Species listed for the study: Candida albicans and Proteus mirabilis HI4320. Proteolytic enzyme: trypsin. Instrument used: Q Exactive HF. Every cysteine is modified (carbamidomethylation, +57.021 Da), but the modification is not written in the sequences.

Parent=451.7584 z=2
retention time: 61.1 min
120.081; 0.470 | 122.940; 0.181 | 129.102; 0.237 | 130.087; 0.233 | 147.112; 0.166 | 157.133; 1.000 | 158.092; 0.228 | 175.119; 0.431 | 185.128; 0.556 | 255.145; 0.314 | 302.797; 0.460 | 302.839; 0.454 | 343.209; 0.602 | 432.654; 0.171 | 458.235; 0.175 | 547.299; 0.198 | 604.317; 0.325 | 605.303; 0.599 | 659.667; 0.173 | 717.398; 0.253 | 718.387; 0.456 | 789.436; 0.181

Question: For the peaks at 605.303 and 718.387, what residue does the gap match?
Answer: The observed gap, 113.084, agrees with the residue mass of leucine or isoleucine (L/I), 113.084.

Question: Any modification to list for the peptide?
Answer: Negative.

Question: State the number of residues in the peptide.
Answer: A total of 8 residues.

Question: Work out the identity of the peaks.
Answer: [(175.119, "y1"), (343.209, "y3"), (458.235, "y4"), (605.303, "y5"), (718.387, "y6"), (185.128, "b2"), (158.092, "y1-NH3"), (255.145, "y2-NH3"), (157.133, "a2"), (120.081, "imm. F")]

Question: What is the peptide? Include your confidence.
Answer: IAIFDAPR - 0.99